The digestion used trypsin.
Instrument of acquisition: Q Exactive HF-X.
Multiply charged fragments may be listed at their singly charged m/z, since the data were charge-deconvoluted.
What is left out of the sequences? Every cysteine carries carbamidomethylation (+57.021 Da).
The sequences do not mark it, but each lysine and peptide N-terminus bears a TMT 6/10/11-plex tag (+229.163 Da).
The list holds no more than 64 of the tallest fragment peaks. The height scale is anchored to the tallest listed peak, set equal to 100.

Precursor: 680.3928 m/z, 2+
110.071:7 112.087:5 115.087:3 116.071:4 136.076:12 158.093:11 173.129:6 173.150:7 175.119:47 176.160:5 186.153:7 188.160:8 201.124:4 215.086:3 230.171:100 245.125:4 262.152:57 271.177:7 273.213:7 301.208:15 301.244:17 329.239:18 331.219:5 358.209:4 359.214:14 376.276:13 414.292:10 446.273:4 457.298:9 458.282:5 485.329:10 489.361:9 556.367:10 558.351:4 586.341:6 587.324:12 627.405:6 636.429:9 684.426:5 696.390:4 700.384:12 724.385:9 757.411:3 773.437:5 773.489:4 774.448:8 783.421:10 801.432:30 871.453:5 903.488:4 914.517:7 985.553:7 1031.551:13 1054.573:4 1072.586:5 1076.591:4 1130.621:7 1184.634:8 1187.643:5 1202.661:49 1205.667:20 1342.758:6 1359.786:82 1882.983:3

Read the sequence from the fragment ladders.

Precursor m/z = 680.3928, charge = 2+, neutral mass = 1358.771 Da.

y series | from C-terminus | start H2O + H+ (19.018):
y1 175.119: +156.101 = R
y(n) 446.273: +271.154 = an open gap
y(n) 774.448: +328.175 = an open gap
y(n) 903.488: +129.040 = E
y(n) 1031.551: +128.063 = Q
Spacing between the final y ion and MH+: 328.23 = V with the terminal +229.16

For the b series, read from the N-terminus and start from a proton (1.007):
b1 329.239: +328.232 = V with the terminal +229.16
b2 457.298: +128.059 = Q
b3 586.341: +129.043 = E
b4 700.384: +114.043 = N
b5 801.432: +101.048 = T
b6 914.517: +113.085 = L/I
b7 985.553: +71.036 = A
b8 1072.586: +87.033 = S
The whole peptide (MH+ - H2O) lies 269.18 above the last b ion, matching a gap consistent with L/I + R

Joining the ladders at b 1072.586 and y 175.119: 113.08 = L/I

The peptide matched here is VQENTIASLR; its mass is calculated as 1358.772 Da. The steps do not tell L from I, so the letters chosen there are not shown by the ladders.

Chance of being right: 0.99
Fragment assignments: 112.087 Imm-R-NH3, 158.093 y1-NH3, 175.119 y1, 230.171 whole tag, 271.177 y2-NH3, 301.244 a1, 329.239 b1, 358.209 y3-NH3, 446.273 y4, 457.298 b2, 558.351 a3, 586.341 b3, 700.384 b4, 773.437 a5, 774.448 y7, 783.421 b5-H2O, 801.432 b5, 903.488 y8, 914.517 b6, 985.553 b7, 1031.551 y9, 1054.573 b8-H2O, 1072.586 b8, 1359.786 parent